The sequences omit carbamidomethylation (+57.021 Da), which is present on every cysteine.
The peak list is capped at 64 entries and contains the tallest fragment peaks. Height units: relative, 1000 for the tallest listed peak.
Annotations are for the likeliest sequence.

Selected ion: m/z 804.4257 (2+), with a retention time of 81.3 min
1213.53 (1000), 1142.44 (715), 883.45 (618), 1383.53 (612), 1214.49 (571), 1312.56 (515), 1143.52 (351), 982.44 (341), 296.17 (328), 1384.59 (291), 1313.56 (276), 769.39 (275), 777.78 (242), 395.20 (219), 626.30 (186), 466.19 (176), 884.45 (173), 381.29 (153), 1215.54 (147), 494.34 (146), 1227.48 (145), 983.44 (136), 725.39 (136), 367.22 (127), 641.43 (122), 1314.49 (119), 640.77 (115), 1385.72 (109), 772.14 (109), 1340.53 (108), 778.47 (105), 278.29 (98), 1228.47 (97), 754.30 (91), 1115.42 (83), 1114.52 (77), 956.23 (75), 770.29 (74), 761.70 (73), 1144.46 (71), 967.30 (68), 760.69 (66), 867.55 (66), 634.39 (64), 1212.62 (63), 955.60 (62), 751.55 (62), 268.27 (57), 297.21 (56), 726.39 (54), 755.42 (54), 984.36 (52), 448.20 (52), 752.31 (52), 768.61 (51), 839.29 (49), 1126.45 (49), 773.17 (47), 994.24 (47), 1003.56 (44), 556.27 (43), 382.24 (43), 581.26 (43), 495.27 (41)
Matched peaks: 296.17 (b3) | 367.22 (a4) | 381.29 (y3) | 382.24 (y3 isotope) | 395.20 (b4) | 448.20 (b5-H2O) | 466.19 (b5) | 494.34 (y4) | 495.27 (y4 isotope) | 626.30 (b6) | 641.43 (y5) | 725.39 (b7) | 726.39 (b7 isotope) | 751.55 (y6-H2O) | 769.39 (y6) | 770.29 (y6 isotope) | 839.29 (b8) | 883.45 (y7) | 884.45 (y7 isotope) | 967.30 (b9) | 982.44 (y8) | 983.44 (y8 isotope) | 1114.52 (b10) | 1142.44 (y9) | 1143.52 (y9 isotope) | 1213.53 (y10) | 1214.49 (y10 isotope) | 1227.48 (b11) | 1228.47 (b11 isotope) | 1312.56 (y11) | 1313.56 (y11 isotope) | 1340.53 (b12) | 1383.53 (y12) | 1384.59 (y12 isotope)
Top candidate: SHAVACVNQFIISR(+6) [0.99]
Mods: a heavy SILAC label on R14 | Formula: C63[13C]6H112N22O20S | Theoretical neutral mass: 1606.8345 Da | Precursor mass error: +1.4 ppm | Share of listed intensity explained: 78% | Protein's organism: Homo sapiens | Neutral mass: 1606.837 Da

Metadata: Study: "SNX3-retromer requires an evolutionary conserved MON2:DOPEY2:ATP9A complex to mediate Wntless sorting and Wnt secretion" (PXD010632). The sample derives from Homo sapiens. Sample conditions: strain: RPE-1; material: cell lysate; extract: GFP nanotrap immunoprecipitation; silac channels: GFP (light), GFP-SNX3 (medium), GFP-SNX12 (heavy). Peptides were generated by digestion with trypsin. Tandem mass spectra were obtained on LTQ Orbitrap Velos by means of CID fragmentation. Fragment tolerance: 0.5 m/z.